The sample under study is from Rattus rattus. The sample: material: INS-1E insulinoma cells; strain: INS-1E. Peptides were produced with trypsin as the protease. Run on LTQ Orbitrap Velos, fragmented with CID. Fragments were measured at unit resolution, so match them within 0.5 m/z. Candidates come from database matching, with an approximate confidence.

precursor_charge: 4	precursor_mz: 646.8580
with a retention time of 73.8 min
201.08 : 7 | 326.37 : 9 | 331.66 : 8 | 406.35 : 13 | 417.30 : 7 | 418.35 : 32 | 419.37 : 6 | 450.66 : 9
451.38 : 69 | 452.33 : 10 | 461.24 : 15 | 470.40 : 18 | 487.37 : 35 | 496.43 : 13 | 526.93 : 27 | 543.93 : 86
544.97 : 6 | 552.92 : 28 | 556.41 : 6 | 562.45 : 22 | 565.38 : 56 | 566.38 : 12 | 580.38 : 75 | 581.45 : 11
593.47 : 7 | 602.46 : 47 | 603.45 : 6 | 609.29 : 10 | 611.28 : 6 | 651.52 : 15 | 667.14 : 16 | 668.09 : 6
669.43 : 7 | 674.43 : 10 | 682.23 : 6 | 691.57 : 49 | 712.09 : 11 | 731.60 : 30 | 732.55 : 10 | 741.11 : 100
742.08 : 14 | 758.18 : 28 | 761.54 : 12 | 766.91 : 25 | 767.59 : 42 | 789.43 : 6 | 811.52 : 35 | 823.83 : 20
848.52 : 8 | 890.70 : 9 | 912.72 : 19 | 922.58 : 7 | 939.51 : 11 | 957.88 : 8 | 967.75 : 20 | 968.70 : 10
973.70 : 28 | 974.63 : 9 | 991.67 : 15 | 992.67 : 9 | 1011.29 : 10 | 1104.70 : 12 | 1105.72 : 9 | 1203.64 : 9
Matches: {"[+304.2054]-IFPVETLVEEAIQC[+57.0215]AEK[+304.2054]": "very strong"}
Elemental formula: C102[13C]14H190N26[15N]2O35S
Calculated mass: 2583.4079 Da
Intensity explained: 72%
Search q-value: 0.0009
Measured neutral mass: 2583.403 Da
Order not shown by the fragments: P3-V4
Assigned peaks: 326.37 = y3^2+; 406.35 = y4^2+; 418.35 = b1; 419.37 = b1 isotope; 451.38 = y1; 452.33 = y1 isotope; 470.40 = y5^2+; 526.93 = y6^2+; 552.92 = b7^2+; 562.45 = y7^2+ or y2-H2O; 565.38 = b2; 566.38 = b2 isotope; 580.38 = y2; 581.45 = y2 isotope; 593.47 = b8-H2O^2+; 602.46 = b8^2+; 651.52 = y3; 667.14 = b9^2+; 691.57 = y9^2+; 731.60 = b10^2+; 741.11 = y10^2+; 758.18 = b11-H2O^2+; 761.54 = b4; 766.91 = b11^2+; 811.52 = y4; 823.83 = b12^2+; 890.70 = b5; 912.72 = y13^2+; 922.58 = y5-NH3; 939.51 = y5; 967.75 = b14^2+; 973.70 = b6-H2O; 974.63 = b6-H2O isotope; 991.67 = b6; 992.67 = b6 isotope; 1104.70 = b7; 1105.72 = b7 isotope; 1203.64 = b8